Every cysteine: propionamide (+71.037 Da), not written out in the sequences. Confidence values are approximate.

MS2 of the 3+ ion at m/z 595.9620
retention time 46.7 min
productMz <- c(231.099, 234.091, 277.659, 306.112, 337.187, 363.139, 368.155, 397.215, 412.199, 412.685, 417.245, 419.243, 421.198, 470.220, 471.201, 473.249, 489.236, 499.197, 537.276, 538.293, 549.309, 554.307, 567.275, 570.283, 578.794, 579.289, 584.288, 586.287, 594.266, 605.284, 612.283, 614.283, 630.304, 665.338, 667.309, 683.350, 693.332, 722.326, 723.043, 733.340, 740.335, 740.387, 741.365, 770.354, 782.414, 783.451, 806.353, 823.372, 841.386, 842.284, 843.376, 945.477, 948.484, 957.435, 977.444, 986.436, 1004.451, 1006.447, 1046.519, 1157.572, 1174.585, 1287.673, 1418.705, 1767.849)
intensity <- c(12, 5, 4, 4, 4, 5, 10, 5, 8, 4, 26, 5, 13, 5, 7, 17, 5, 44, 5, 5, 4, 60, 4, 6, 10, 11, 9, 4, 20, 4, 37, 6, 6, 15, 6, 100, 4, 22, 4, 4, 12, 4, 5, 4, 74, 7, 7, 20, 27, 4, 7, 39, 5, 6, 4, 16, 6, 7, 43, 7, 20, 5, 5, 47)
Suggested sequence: HTEMIQTYVEHIER
Confidence: 0.99
Modifications: none
Theoretical neutral mass: 1784.8516 Da
Matched intensity: 78%
Bond coverage: 9 of 13
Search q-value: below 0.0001
Neutral mass: 1784.864 Da
Ions assigned: internal-TE (231.099), y4++ (277.659), b3 (368.155), b7-H2O++ (412.199), b7-NH3++ (412.685), y3 (417.245), b7++ (421.198), a4 (471.201), y7++ (473.249), b4 (499.197), y4-NH3 (537.276), y4 (554.307), y9-H2O++ (578.794), y9-NH3++ (579.289), a5 (584.288), b5-H2O (594.266), b5 (612.283), y5-H2O (665.338), y5 (683.350), b6-H2O (722.326), b12-NH3++ (733.340), b6 (740.335), y6 (782.414), b7-H2O (823.372), b7 (841.386), y7 (945.477), b8-H2O (986.436), b8 (1004.451), y8 (1046.519), y9-NH3 (1157.572), y9 (1174.585), y10 (1287.673), y11 (1418.705)

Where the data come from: Taxon: Homo sapiens. Sample details: material: cerebral cortex; clinical group: chronic traumatic encephalopathy; extract: sarkosyl-insoluble fraction. Protein cleavage by trypsin. The mass spectrometer was timsTOF Pro.